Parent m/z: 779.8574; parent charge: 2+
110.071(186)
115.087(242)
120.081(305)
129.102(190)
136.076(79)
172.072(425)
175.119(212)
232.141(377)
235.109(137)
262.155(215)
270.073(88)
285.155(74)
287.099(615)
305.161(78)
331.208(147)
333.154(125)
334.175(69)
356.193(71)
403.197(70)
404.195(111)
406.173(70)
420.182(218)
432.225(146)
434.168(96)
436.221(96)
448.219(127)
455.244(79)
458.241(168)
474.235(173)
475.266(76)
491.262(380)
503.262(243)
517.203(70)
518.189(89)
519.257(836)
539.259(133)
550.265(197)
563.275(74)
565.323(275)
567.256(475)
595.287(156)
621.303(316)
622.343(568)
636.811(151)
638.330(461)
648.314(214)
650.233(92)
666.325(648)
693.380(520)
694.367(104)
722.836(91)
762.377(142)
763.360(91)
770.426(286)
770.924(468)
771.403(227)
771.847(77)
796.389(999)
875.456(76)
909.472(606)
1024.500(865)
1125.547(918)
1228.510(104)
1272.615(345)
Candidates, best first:
1. NGDFTDLCAGPHVGR, probability 0.99
Intensity explained: 51%
Bond coverage: 13 of 14
From protein: Threonine--tRNA ligase (thrS, B2UMJ4)
Stretches of unproven order: P11-H12
Fragment assignments: 110.071 is H immonium, 120.081 is F immonium, 172.072 is b_2, 175.119 is y_1, 232.141 is y_2, 270.073 is b_3-17, 287.099 is b_3, 331.208 is y_3, 406.173 is a_4, 434.168 is b_4, 455.244 is y_9(2+), 517.203 is b_5-18, 518.189 is b_5-17, 563.275 is y_11(2+), 565.323 is y_5, 622.343 is y_6, 636.811 is y_12(2+), 693.380 is y_7, 722.836 is y_14(2+), 796.389 is y_8, 909.472 is y_9, 1024.500 is y_10, 1125.547 is y_11, 1228.510 is b_12, 1272.615 is y_12

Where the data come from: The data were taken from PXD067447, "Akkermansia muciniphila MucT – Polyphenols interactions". Sample: Akkermansia muciniphila ATCC BAA-835. Recorded for this sample: strain: MucT (ATCC BAA-835); material: cells; medium: basal medium; treatment: vehicle control; time: 12 h. Enzyme used for proteolysis: trypsin. For these measurements the instrument was Orbitrap Exploris 480 and fragmentation was done by HCD.